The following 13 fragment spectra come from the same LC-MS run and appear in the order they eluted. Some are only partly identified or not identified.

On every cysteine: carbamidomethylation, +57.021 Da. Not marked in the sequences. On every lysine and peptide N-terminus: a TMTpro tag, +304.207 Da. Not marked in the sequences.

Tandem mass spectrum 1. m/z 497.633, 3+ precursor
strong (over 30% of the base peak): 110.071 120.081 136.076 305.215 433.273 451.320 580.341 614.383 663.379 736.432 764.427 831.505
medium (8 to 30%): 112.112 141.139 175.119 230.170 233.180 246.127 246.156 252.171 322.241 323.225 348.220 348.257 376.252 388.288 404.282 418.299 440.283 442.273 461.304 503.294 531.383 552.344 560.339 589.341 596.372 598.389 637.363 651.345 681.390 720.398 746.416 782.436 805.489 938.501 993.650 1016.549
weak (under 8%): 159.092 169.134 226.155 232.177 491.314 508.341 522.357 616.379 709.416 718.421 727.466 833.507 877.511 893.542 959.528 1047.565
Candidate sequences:
1) AGFTT[Dehydrated]IYK, leaning, 80%
2) AGFT[Dehydrated]TIYK, doubtful, 10%
Fragment ions for the leading candidate: y(1) = 451.320 | y(2) = 614.383 | immonium F = 120.081 | immonium Y = 136.076 | b(2) = 433.273 | b(3) = 580.341 | intact tag = 305.215 | b(5) = 764.427 | b(4)-H2O = 663.379 | a(5) = 736.432 | b(5)-H2O = 746.416 | a(3) = 552.344 | b(1) = 376.252 | a(1) = 348.257 | y(2)-H2O = 596.372 | b(4) = 681.390 | b(6) = 877.511 | y(5)-H2O = 893.542 | y(3) = 727.466

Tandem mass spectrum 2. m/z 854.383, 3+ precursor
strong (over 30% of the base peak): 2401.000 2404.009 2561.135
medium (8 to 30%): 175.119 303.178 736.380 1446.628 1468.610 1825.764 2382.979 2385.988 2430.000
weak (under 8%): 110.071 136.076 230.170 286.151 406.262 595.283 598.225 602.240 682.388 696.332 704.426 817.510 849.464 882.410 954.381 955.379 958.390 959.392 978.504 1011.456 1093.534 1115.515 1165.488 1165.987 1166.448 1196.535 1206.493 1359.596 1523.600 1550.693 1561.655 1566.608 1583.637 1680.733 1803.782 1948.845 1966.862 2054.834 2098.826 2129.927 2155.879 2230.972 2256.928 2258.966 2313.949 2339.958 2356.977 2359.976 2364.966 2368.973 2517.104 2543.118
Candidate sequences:
1) TTNDLEDSYGQEWTYEQR, carrying a sodium ion in place of a proton (+21.982 Da) at an undetermined site, fairly confident, 90%
Fragment ions: prec = 2561.135 | y(14) = 1825.764 | y(11) = 1446.628 | y(2) = 303.178 | b(4) = 736.380 | y(1) = 175.119 | b(16) = 2258.966 | y(6) = 882.410 | y(12) = 1583.637 | b(7) = 1115.515 | immonium Y = 136.076 | y(17) = 2155.879 | b(14) = 1966.862 | y(2)-NH3 = 286.151 | b(6) = 978.504 | b(5) = 849.464 | y(9) = 1196.535 | a(16) = 2230.972 | b(1) = 406.262 | y(5) = 696.332 | y(16) = 2054.834 | y(7) = 1011.456 | y(10) = 1359.596 | b(11) = 1550.693 | b(14)-H2O = 1948.845 | y(12)-NH3 = 1566.608 | b(15) = 2129.927 | y(4) = 595.283

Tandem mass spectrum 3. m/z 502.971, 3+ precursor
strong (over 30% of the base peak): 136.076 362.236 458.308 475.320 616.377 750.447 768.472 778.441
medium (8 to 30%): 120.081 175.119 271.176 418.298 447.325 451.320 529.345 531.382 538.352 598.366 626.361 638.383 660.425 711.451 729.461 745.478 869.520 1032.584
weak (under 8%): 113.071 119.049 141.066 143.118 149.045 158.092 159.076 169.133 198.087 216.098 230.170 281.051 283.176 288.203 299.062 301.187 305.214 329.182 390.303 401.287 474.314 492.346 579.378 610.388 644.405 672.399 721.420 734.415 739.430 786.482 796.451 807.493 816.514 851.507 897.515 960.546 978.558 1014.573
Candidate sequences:
1) GIYT[Dehydrated]GLSAGLLR, doubtful, 25%
2) GIYTGLS[Dehydrated]AGLLR, doubtful, 15%
Fragment ions for the leading candidate: immonium Y = 136.076 | b(2) = 475.320 | a(5) = 750.447 | y(6) = 616.377 | b(5) = 778.441 | b(1) = 362.236 | y(8)-H2O = 768.472 | y(4) = 458.308 | y(5) = 529.345 | b(3) = 638.383 | a(2) = 447.325 | y(1) = 175.119 | y(9) = 869.520 | y(7) = 729.461 | y(2)-NH3 = 271.176 | y(7)-H2O = 711.451 | y(6)-H2O = 598.366 | y(10) = 1032.584 | b(7)-H2O = 960.546 | a(3) = 610.388 | intact tag = 305.214 | b(4) = 721.420 | y(2) = 288.203 | internal-SAG = 216.098 | y(9)-H2O = 851.507 | y(3) = 401.287 | y(1)-NH3 = 158.092 | internal-GLSA = 329.182 | y(8) = 786.482 | y(10)-H2O = 1014.573 | internal-T[Dehydrated]G = 141.066 | internal-SA = 159.076 | internal-T[Dehydrated]G-CO = 113.071 | internal-SAG-H2O = 198.087 | b(7) = 978.558

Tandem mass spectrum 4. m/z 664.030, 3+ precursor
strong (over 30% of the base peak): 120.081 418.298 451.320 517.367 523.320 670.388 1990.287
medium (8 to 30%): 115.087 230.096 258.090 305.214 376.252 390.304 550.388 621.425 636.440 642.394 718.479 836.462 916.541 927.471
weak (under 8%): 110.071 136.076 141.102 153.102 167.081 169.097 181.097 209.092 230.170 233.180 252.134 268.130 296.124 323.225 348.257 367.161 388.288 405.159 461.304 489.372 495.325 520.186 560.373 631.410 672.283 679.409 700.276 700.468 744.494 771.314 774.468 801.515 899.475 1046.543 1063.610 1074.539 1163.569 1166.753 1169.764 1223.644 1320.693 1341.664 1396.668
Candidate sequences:
1) AFFPCFDT[Dehydrated]PAVK, leaning, 80%
2) AFFPCFD[Dehydrated]TPAVK, doubtful, 10%
Fragment ions for the leading candidate: b(3) = 670.388 | b(2) = 523.320 | immonium F = 120.081 | y(1) = 451.320 | y(2) = 550.388 | a(3) = 642.394 | y(3) = 621.425 | y(6) = 916.541 | b(1) = 376.252 | b(5) = 927.471 | intact tag = 305.214 | internal-PC = 258.090 | y(4) = 718.479 | internal-PC-CO = 230.096 | a(5) = 899.475 | y(9) = 1320.693 | a(2) = 495.325 | y(5) = 801.515 | y(7) = 1063.610 | a(1) = 348.257 | internal-T[Dehydrated]P = 181.097 | b(6) = 1074.539 | y(4)-H2O = 700.468 | internal-T[Dehydrated]P-CO = 153.102 | internal-PA = 169.097 | y(8) = 1223.644 | internal-PCFD = 520.186 | a(6) = 1046.543 | internal-FPC = 405.159 | internal-T[Dehydrated]PA = 252.134 | internal-PA-CO = 141.102 | internal-DT[Dehydrated]P = 296.124 | internal-PCFDT[Dehydrated]P = 700.276 | internal-DT[Dehydrated]PA = 367.161

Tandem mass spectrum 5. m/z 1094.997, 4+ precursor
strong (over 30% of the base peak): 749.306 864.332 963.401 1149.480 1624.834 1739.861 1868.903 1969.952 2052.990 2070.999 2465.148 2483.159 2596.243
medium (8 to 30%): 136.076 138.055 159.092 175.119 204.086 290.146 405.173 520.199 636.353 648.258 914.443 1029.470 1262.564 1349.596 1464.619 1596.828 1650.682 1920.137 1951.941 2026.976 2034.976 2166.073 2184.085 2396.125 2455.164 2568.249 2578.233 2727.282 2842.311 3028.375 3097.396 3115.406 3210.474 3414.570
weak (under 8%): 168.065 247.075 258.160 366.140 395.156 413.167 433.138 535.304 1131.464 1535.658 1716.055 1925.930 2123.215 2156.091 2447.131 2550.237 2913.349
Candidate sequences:
1) TETYDDYKDET[Dehydrated]TIDDSIMDADSLWVDTQDDDR, doubtful, 20%
2) TETYDDYKDETT[Dehydrated]IDDSIMDADSLWVDTQDDDR, doubtful, 20%
3) TETYDDYKDETTIDD[Dehydrated]SIMDADSLWVDTQDDDR, doubtful, 15%
4) TETYDDYKDETTID[Dehydrated]DSIMDADSLWVDTQDDDR, doubtful, 15%
Fragment ions for the leading candidate: y(9) = 1149.480 | b(16) = 2483.159 | y(7) = 864.332 | y(8) = 963.401 | b(10) = 1868.903 | b(17) = 2596.243 | b(8) = 1624.834 | b(12) = 2052.990 | b(16)-H2O = 2465.148 | b(9) = 1739.861 | y(6) = 749.306 | b(17)-H2O = 2578.233 | b(15) = 2396.125 | immonium W = 159.092 | b(19) = 2842.311 | b(22)-H2O = 3097.396 | b(6) = 1029.470 | a(17) = 2568.249 | b(13) = 2166.073 | b(18) = 2727.282 | y(2) = 290.146 | y(11) = 1349.596 | y(10) = 1262.564 | y(1) = 175.119 | b(21) = 3028.375 | b(12)-H2O = 2034.976 | a(16) = 2455.164 | b(11) = 1951.941 | b(5) = 914.443 | b(24) = 3414.570 | y(12) = 1464.619 | b(22) = 3115.406 | immonium Y = 136.076 | y(3) = 405.173 | b(3) = 636.353 | b(23)-H2O = 3210.474 | y(5) = 648.258 | y(14) = 1650.682 | y(4) = 520.199 | y(9)-H2O = 1131.464 | y(13) = 1535.658 | b(20) = 2913.349 | internal-MD = 247.075 | b(2) = 535.304 | internal-MDAD = 433.138

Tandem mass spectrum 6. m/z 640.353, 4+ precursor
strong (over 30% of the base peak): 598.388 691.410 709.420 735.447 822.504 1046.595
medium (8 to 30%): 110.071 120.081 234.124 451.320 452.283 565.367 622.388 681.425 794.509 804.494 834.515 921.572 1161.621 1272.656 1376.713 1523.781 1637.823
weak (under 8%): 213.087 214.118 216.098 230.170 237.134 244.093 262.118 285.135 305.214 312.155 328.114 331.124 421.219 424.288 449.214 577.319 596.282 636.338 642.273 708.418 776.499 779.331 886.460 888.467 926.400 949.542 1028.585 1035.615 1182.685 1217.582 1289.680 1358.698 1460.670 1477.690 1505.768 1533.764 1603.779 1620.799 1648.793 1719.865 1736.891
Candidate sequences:
1) FLGSIVNFSQDPDVHFK, confident, 99%
Fragment ions: b(4) = 709.420 | y(6) = 1046.595 | y(3) = 735.447 | b(5) = 822.504 | b(4)-H2O = 691.410 | y(2) = 598.388 | y(9) = 1376.713 | b(3) = 622.388 | y(1) = 451.320 | immonium F = 120.081 | y(4) = 834.515 | b(5)-H2O = 804.494 | b(1) = 452.283 | y(11) = 1637.823 | b(2) = 565.367 | y(10) = 1523.781 | y(7) = 1161.621 | a(5) = 794.509 | a(4) = 681.425 | b(6) = 921.572 | immonium H = 110.071 | internal-NF-CO = 234.124 | y(8)-NH3 = 1272.656 | b(7) = 1035.615 | internal-NF = 262.118 | internal-VN = 214.118 | y(11)-NH3 = 1620.799 | y(5) = 949.542 | internal-SQD = 331.124 | internal-DP = 213.087 | y(8) = 1289.680 | internal-PDVH = 449.214 | b(8) = 1182.685 | intact tag = 305.214 | internal-DPD = 328.114 | internal-VH = 237.134 | y(6)-H2O = 1028.585 | y(12) = 1736.891 | a(1) = 424.288 | internal-PDV = 312.155 | internal-PDVHF = 596.282 | y(12)-NH3 = 1719.865 | y(9)-H2O = 1358.698 | internal-QD = 244.093 | y(8)-H2O++ = 636.338 | y(10)-H2O = 1505.768 | internal-HF = 285.135 | internal-SQ = 216.098

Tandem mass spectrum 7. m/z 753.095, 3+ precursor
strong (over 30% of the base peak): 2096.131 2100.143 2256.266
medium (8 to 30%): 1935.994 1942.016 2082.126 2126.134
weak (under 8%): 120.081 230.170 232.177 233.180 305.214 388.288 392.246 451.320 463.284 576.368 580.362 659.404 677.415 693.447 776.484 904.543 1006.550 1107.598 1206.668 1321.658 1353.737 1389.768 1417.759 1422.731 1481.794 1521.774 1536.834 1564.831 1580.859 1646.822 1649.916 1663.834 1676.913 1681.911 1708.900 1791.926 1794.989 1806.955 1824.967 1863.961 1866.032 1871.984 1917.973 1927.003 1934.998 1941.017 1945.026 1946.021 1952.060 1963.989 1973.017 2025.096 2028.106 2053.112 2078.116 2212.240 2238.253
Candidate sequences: no confident match

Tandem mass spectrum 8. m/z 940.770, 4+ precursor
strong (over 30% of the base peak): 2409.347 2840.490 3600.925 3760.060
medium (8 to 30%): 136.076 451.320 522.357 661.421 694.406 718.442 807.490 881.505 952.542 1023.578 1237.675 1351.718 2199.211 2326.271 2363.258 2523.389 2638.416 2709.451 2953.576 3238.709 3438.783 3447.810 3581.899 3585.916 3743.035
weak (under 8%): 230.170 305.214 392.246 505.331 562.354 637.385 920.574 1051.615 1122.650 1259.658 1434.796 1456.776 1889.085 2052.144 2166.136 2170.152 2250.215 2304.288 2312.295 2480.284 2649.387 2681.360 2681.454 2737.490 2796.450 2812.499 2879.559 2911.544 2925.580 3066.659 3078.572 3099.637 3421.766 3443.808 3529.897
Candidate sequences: none found

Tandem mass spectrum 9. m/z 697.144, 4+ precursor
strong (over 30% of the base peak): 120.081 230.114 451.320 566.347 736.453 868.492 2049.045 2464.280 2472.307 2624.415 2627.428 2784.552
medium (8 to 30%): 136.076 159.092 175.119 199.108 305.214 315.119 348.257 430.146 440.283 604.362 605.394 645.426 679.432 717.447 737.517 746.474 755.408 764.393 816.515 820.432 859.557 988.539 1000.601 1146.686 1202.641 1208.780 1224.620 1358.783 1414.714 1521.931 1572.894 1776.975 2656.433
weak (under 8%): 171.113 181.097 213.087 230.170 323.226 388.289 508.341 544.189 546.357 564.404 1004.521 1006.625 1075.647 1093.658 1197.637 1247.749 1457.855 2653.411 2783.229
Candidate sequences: unidentified

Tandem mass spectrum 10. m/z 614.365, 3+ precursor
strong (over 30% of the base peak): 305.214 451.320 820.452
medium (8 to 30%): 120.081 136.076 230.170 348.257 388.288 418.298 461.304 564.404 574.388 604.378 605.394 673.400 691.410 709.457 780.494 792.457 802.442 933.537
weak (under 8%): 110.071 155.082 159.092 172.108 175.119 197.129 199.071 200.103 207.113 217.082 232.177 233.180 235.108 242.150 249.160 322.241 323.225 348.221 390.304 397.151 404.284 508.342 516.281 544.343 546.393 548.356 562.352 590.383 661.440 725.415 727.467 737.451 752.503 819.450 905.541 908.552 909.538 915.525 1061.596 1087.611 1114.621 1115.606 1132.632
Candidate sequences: unknown

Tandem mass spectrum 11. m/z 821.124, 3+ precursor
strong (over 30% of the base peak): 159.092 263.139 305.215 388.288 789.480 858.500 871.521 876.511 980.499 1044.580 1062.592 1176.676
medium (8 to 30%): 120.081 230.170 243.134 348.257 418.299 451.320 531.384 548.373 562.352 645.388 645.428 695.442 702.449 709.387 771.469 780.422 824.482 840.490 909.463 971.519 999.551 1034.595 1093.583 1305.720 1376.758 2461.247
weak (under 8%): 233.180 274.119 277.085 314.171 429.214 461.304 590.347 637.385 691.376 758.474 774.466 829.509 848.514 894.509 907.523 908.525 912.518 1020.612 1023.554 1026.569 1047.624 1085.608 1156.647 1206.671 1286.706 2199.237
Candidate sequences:
1) LINGSSWLEALM[Oxidation]EKPF picked at isotope +2, confident, 99%
Fragment ions: b(6) = 876.511 | immonium W = 159.092 | b(6)-H2O = 858.500 | y(2) = 263.139 | b(7) = 1062.592 | b(7)-H2O = 1044.580 | intact tag = 305.215 | b(5) = 789.480 | internal-EK = 562.352 | internal-M[Oxidation]EK = 709.387 | b(1) = 418.299 | b(2) = 531.384 | y(3) = 695.442 | a(7) = 1034.595 | y(4) = 824.482 | b(4) = 702.449 | immonium F = 120.081 | b(3) = 645.428 | y(5) = 971.519 | b(5)-H2O = 771.469 | internal-LE = 243.134 | y(5)-CH4SO iso1 = 908.525 | a(6) = 848.514 | internal-LEA = 314.171 | y(6)-CH4SO = 1020.612 | internal-M[Oxidation]E = 277.085 | internal-SW = 274.119 | y(5)-CH4SO = 907.523 | internal-M[Oxidation]EK-H2O = 691.376 | internal-WLE = 429.214 | b(9)-H2O = 1286.706

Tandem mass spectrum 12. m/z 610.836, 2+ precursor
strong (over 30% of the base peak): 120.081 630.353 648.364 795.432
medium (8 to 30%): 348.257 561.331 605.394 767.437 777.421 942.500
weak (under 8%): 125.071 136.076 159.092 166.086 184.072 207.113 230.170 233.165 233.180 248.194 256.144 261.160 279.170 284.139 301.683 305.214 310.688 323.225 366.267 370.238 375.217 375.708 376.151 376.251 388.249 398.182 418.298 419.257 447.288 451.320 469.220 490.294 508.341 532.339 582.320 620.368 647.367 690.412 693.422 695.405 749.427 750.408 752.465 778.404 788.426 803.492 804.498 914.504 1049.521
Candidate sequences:
1) AANSFFLF, confident, 99%
Fragment ions: immonium F = 120.081 | b(4) = 648.364 | b(5) = 795.432 | b(4)-H2O = 630.353 | b(3) = 561.331 | a(5) = 767.437 | b(6) = 942.500 | b(5)-H2O = 777.421 | a(1) = 348.257 | a(6) = 914.504 | b(1) = 376.251 | b(2) = 447.288 | y(2) = 279.170 | y(1) = 166.086 | intact tag = 305.214 | a(4) = 620.368 | y(2)-H2O = 261.160 | b(5)-NH3 = 778.404

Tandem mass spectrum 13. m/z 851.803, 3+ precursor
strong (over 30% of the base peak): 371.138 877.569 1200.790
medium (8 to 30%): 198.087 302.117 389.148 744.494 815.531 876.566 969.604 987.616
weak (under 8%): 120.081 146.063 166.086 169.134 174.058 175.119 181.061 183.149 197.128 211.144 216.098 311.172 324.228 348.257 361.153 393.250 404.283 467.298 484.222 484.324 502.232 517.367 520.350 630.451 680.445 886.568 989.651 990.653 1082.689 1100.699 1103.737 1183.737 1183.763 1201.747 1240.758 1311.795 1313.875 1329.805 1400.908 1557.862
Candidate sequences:
1) VIINAATLTGAMDVALGSGATGVF, fairly confident, 90%
Fragment ions: internal-SGA-H2O = 198.087 | b(5) = 815.531 | b(7)-H2O = 969.604 | b(4) = 744.494 | b(7) = 987.616 | b(6) = 886.568 | b(3) = 630.451 | b(10)-H2O = 1240.758 | b(8)-H2O = 1082.689 | b(2) = 517.367 | b(13)-H2O = 1557.862 | b(9)-H2O = 1183.737 | b(11) = 1329.805 | b(9) = 1201.747 | b(1) = 404.283 | immonium F = 120.081 | b(8) = 1100.699 | internal-SGA = 216.098 | y(1) = 166.086 | internal-TGAM = 361.153 | b(11)-H2O = 1311.795

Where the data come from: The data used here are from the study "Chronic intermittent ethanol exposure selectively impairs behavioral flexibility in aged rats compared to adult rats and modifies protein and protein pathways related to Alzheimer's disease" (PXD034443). The analysed material came from Rattus norvegicus. Conditions of this sample: material: hippocampus; time: aged (70 weeks old at start); tmt mix: ethanol gavage and water gavage rats; fraction: 5. The peptides come from proteins digested with trypsin. Note that the instrument was Q Exactive HF.